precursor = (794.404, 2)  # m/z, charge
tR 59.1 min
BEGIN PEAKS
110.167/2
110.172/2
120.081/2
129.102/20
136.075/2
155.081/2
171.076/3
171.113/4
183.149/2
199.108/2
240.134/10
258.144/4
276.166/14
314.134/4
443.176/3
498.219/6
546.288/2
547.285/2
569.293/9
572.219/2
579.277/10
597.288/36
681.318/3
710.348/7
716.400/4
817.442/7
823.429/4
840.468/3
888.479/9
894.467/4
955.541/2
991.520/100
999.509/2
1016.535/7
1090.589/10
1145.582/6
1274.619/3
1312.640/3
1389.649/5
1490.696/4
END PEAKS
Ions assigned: y2 +TR at 276.17, y5 +GVD at 547.29, y6 +Y at 710.35, y7 +I at 823.43, y8 +A at 894.47, y9 +P at 991.52, y10 +V at 1090.59, b4 at 498.22, b5 +V at 597.29, b12 at 1312.64, b5-H2O at 579.28, a5 at 569.29, int. EK-H2O at 240.13, int. EK at 258.14, imm Y at 136.08
ID: [-17.0265]-QEEKVPAIYGVDTR - 99%
Calculated mass: 1586.7940 Da; Matched intensity: 68%; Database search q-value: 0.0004; Source protein: Carbamoyl-phosphate synthase [ammonia], mitochondrial (CPS1, P31327); Position in protein: 154-167; Species: Homo sapiens; Residues whose order the peaks leave open: Q1-K4, G10-D12, T13-R14

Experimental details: Species: Homo sapiens. Experimental condition: extract: HLA-I bound peptides (immunoprecipitation). Digestion enzyme: none used. Spectra were recorded on Orbitrap Fusion Lumos using HCD fragmentation.